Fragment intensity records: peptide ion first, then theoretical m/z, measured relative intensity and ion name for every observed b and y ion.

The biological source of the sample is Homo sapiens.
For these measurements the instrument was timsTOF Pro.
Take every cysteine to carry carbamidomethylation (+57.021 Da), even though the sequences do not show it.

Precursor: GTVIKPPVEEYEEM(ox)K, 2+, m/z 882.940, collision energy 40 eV
* 258.145 -> 689 (b3)
* 294.148 -> 408 (y2)
* 371.229 -> 1000 (b4)
* 499.324 -> 437 (b5)
* 552.233 -> 291 (y4)
* 596.377 -> 417 (b6)
* 715.297 -> 359 (y5)
* 792.498 -> 447 (b8)
* 844.339 -> 97 (y6)
* 921.540 -> 466 (b9)
* 973.382 -> 408 (y7)
* 1050.583 -> 437 (b10)
* 1169.503 -> 515 (y9)
* 1266.556 -> 680 (y10)
* 1342.689 -> 592 (b12)
* 1394.651 -> 214 (y11)

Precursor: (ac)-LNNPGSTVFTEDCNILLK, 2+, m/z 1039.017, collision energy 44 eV
* 260.197 -> 187 (y2)
* 270.145 -> 348 (b2)
* 373.281 -> 458 (y3)
* 384.188 -> 1000 (b3)
* 481.241 -> 413 (b4)
* 486.365 -> 297 (y4)
* 538.262 -> 387 (b5)
* 600.408 -> 606 (y5)
* 625.294 -> 284 (b6)
* 726.342 -> 155 (b7)
* 760.439 -> 161 (y6)
* 825.410 -> 432 (b8)
* 875.466 -> 239 (y7)
* 972.479 -> 400 (b9)
* 1004.508 -> 168 (y8)
* 1073.526 -> 252 (b10)
* 1105.556 -> 568 (y9)
* 1252.624 -> 232 (y10)
* 1351.693 -> 181 (y11)
* 1452.740 -> 194 (y12)
* 1477.626 -> 303 (b13)
* 1539.772 -> 65 (y13)
* 1693.847 -> 329 (y15)

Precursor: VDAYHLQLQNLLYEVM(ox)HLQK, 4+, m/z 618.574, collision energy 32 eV
* 263.161 -> 859 (y4(2+))
* 275.171 -> 500 (y2)
* 286.140 -> 402 (b3)
* 388.255 -> 750 (y3)
* 414.206 -> 1000 (b7(2+))
* 525.314 -> 109 (y4)
* 532.266 -> 880 (y8(2+))
* 586.262 -> 511 (b5)
* 588.808 -> 326 (y9(2+))
* 645.350 -> 609 (y10(2+))
* 672.350 -> 413 (y5)
* 699.346 -> 663 (b6)
* 702.371 -> 391 (y11(2+))
* 766.401 -> 630 (y12(2+))
* 771.418 -> 370 (y6)
* 827.405 -> 609 (b7)
* 900.461 -> 457 (y7)
* 900.470 -> 283 (b15(2+))
* 940.489 -> 543 (b8)
* 943.514 -> 326 (y15(2+))
* 1012.043 -> 446 (y16(2+))
* 1063.524 -> 859 (y8)
* 1068.547 -> 522 (b9)
* 1176.608 -> 109 (y9)
* 1403.735 -> 348 (y11)